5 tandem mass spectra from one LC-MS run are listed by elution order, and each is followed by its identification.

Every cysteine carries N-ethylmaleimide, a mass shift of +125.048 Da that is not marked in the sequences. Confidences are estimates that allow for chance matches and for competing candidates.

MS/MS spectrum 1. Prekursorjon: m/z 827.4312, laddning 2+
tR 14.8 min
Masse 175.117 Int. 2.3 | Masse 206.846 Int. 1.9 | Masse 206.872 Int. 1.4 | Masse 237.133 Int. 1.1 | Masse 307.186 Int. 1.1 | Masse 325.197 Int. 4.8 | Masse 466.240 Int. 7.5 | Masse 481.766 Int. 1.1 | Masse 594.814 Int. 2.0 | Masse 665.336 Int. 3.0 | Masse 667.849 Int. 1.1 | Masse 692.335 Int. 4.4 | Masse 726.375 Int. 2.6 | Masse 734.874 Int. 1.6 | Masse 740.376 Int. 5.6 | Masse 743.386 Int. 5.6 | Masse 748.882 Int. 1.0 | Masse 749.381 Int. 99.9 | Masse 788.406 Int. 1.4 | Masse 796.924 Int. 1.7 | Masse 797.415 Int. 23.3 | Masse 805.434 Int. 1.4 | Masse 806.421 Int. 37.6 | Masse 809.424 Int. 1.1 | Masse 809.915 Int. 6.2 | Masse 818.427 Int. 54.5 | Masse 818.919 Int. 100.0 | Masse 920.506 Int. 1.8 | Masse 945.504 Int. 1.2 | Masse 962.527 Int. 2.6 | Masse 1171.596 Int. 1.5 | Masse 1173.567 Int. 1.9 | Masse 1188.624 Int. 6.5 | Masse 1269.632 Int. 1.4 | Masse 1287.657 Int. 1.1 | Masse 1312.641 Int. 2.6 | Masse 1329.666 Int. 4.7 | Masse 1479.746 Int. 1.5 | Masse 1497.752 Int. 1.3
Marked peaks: {"p-NH3++": 818.919, "p-H2O++": 818.427, "b(8)+": 806.421, "y(4)+": 466.240, "b(11)+": 1188.624, "y(13)++": 743.386, "b(14)++": 740.376, "b(3)+": 325.197, "y(12)+": 1329.666, "y(6)+": 692.335, "y(12)++": 665.336, "y(12)-NH3+": 1312.641, "b(9)+": 962.527, "y(1)+": 175.117, "b(11)++": 594.814, "y(13)-NH3++": 734.874, "b(14)+": 1479.746, "b(11)-NH3+": 1171.596, "b(9)-NH3+": 945.504, "b(3)-H2O+": 307.186, "b(9)++": 481.766}
Top hit: APRPGQAQRPEGAYR
Confidence: 0.90

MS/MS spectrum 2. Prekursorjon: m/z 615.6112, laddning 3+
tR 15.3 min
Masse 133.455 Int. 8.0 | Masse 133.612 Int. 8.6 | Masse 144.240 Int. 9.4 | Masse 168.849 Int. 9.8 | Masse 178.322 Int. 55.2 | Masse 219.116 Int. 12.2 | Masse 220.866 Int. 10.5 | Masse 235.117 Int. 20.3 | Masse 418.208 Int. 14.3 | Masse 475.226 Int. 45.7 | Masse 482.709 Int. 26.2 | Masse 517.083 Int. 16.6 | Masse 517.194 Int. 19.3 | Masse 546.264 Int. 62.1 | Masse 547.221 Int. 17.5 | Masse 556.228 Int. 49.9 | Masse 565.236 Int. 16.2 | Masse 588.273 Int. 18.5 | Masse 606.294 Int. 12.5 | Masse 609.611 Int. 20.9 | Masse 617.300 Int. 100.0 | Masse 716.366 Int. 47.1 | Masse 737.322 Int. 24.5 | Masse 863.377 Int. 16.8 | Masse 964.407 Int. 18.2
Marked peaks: {"y(7)+": 617.300, "y(6)+": 546.264, "b(11)-H2O++": 556.228, "y(8)+": 716.366, "y(5)+": 475.226, "b(10)-H2O++": 482.709, "b(7)+": 737.322, "p-H2O+++": 609.611, "b(2)+": 235.117, "b(10)-H2O+": 964.407, "b(9)-H2O+": 863.377, "b(11)++": 565.236, "y(4)+": 418.208}
Top hit: HPTSEGQSGTM[+15.9949]VAAGGADR
Confidence: 0.90

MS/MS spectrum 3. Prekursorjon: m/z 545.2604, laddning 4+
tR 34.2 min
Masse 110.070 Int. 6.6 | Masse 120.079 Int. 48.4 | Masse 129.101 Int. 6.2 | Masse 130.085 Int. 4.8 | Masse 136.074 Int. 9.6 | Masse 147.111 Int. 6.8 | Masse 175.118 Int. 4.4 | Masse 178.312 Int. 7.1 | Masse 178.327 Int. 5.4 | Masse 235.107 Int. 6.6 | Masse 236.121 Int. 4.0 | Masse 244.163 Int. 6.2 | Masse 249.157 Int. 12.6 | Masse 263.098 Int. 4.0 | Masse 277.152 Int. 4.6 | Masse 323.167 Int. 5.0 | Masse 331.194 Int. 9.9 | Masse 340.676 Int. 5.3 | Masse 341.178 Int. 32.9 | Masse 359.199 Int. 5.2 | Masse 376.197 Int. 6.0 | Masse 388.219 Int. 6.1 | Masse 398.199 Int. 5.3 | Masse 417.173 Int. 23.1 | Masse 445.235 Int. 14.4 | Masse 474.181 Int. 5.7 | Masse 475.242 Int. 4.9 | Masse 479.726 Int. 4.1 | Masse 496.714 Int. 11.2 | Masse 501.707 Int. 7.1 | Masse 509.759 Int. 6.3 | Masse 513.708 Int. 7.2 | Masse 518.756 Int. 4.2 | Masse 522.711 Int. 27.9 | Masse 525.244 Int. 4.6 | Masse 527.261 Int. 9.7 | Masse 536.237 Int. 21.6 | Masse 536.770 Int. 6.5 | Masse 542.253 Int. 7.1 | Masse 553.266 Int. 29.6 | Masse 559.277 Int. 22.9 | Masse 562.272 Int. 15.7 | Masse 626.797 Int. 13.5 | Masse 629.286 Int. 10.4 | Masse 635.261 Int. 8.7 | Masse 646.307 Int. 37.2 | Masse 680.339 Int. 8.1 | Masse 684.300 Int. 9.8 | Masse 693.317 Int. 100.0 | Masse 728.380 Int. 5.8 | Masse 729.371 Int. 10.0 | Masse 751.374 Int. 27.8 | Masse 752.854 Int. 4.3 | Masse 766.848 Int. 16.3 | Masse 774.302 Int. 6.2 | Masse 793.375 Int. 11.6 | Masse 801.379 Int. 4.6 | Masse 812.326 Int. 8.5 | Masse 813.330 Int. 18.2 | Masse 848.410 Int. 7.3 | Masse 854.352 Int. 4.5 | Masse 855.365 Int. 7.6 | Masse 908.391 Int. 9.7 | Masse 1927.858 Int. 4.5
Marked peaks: {"b(13)++": 693.317, "immonium F": 120.079, "y(7)+": 646.307, "b(11)-H2O++": 553.266, "b(7)+": 751.374, "y(6)+": 559.277, "b(14)++": 766.848, "b(11)++": 562.272, "y(5)+": 445.235, "b(12)-H2O++": 626.797, "y(8)+": 793.375, "y(7)-NH3+": 629.286, "y(3)+": 331.194, "int(PTSSFD)": 635.261, "b(6)+": 680.339, "y(6)-NH3+": 542.253, "y(1)+": 147.111, "int(SF)": 235.107, "immonium H": 110.070, "y(1)-H2O+": 129.101, "b(6)++": 340.676, "b(3)+": 359.199, "b(9)++": 475.242, "y(1)-NH3+": 130.085, "b(10)++": 518.756, "int(FD)": 263.098}
Top hit: TTRPSHAPTSSFDFSNGGPSK
Confidence: 0.99

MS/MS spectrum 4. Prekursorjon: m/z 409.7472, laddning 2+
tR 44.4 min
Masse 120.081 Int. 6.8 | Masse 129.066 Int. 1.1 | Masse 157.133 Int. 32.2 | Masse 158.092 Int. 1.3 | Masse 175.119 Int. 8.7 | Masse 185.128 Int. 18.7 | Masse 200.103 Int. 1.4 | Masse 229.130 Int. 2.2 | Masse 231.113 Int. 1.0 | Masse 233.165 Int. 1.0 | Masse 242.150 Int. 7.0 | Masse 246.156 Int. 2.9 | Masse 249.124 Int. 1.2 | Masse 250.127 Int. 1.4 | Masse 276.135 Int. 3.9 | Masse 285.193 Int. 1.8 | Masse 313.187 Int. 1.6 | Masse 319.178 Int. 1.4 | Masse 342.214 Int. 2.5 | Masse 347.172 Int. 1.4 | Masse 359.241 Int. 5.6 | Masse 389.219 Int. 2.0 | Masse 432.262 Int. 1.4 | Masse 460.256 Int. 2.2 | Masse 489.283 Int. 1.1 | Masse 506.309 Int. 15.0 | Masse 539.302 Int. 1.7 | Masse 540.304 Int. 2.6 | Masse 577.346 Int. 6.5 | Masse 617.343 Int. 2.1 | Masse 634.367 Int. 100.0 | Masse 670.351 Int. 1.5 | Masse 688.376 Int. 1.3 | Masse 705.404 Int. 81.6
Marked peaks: {"y(6)+": 634.367, "y(7)+": 705.404, "a(2)+": 157.133, "b(2)+": 185.128, "y(4)+": 506.309, "y(1)+": 175.119, "b(3)+": 242.150, "immonium F": 120.081, "y(5)+": 577.346, "y(3)+": 359.241, "int(GAF)": 276.135, "y(2)+": 246.156, "y(3)-NH3+": 342.214, "y(2)-NH3+": 229.130, "b(5)+": 460.256, "y(6)-NH3+": 617.343, "int(GAFL)": 389.219, "a(4)+": 285.193, "b(4)+": 313.187, "int(AGAF)": 347.172, "a(5)+": 432.262, "int(AGA)": 200.103, "y(1)-NH3+": 158.092, "y(7)-NH3+": 688.376, "y(4)-NH3+": 489.283, "int(AG)": 129.066}
Top hit: IAGAFLAR
Confidence: 0.99

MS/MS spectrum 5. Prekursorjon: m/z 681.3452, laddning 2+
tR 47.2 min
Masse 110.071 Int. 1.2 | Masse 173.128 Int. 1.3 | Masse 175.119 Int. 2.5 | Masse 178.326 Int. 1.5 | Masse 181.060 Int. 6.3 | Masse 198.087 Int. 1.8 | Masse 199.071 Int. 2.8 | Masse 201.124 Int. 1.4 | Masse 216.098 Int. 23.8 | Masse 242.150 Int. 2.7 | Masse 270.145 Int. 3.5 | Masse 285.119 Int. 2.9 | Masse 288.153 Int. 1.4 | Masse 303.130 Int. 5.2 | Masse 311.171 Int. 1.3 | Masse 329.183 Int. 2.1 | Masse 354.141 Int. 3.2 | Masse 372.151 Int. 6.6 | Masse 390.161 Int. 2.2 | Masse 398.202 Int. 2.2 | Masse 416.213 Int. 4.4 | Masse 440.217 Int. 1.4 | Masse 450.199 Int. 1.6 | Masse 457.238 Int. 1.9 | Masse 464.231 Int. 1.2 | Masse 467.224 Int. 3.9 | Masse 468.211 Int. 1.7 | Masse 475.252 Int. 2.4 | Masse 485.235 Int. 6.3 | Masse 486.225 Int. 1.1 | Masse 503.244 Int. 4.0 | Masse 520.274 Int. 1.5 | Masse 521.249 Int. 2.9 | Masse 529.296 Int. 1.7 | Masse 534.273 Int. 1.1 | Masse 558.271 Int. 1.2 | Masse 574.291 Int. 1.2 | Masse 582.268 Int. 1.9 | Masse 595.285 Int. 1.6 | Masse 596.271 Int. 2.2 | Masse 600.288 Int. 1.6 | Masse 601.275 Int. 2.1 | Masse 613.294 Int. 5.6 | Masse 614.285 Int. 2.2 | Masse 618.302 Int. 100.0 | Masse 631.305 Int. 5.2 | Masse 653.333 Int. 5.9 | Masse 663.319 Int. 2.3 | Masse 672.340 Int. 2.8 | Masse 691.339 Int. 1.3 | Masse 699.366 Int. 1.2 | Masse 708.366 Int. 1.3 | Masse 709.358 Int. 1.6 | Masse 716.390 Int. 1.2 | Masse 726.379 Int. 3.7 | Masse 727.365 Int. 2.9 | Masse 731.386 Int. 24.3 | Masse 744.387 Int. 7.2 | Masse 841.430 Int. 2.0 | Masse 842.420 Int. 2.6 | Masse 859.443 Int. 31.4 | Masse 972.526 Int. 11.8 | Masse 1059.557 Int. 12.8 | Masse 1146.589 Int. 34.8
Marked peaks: {"y(6)+": 618.302, "y(11)+": 1146.589, "y(8)+": 859.443, "y(7)+": 731.386, "b(2)+": 216.098, "y(10)+": 1059.557, "y(9)+": 972.526, "b(7)+": 744.387, "b(4)-H2O+": 372.151, "b(5)-H2O+": 485.235, "b(6)-H2O+": 613.294, "b(6)+": 631.305, "b(3)+": 303.130, "int(QSSL)": 416.213, "b(5)+": 503.244, "b(7)-H2O+": 726.379, "int(SSL-H2O)": 270.145, "b(3)-H2O+": 285.119, "b(7)-NH3+": 727.365, "y(5)+": 521.249, "p-H2O++": 672.340, "b(2)-NH3+": 199.071, "int(LQ)": 242.150, "y(8)-NH3+": 842.420, "y(1)+": 175.119, "a(5)+": 475.252, "b(4)+": 390.161, "y(6)-NH3+": 601.275, "int(SLQ)": 329.183, "b(2)-H2O+": 198.087, "y(6)-H2O+": 600.288, "int(SSL)": 288.153, "int(SL)": 201.124, "int(SL-CO)": 173.128, "int(SLQ-H2O)": 311.171, "a(7)+": 716.390, "y(4)+": 464.231}
Top hit: SQSSLQIPGGTMR
Confidence: 0.99

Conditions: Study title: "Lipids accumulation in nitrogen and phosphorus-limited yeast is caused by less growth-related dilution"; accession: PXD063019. The study's record names Yarrowia lipolytica and Rhodotorula toruloides. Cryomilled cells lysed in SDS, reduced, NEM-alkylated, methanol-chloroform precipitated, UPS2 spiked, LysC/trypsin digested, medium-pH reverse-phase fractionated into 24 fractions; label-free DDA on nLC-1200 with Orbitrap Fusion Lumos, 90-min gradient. Sample conditions: strain: IFO0880; material: cells; method: label-free data-dependent acquisition, Orbitrap Fusion Lumos. Proteins were digested with trypsin. Precursor fragmentation: HCD.